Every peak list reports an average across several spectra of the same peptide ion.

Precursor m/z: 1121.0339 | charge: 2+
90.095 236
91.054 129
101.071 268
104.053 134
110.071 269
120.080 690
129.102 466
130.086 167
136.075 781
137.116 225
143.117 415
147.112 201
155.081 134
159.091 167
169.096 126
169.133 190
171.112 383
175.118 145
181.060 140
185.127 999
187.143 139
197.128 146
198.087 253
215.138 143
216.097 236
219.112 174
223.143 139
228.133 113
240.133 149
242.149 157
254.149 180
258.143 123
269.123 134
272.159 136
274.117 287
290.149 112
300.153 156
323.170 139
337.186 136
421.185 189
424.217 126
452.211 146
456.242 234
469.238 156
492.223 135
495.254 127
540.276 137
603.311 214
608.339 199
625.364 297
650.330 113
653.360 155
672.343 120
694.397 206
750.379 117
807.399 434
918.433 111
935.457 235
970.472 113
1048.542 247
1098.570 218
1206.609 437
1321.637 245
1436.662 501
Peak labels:
- y5, 650.330
- b2 +GL, 171.112
- b3 +T, 272.159
- b3-H2O, 254.149
- a2, 143.117
- immonium Q, 101.071
- immonium M, 104.053
- immonium F, 120.080
Peptide matches:
* GLTNM(cam)ALDDSALQGFFGVDR(cam) | tentative, 50%
* other | tentative, 50%

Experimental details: The material is from Escherichia coli. MS2 fragmentation method: HCD.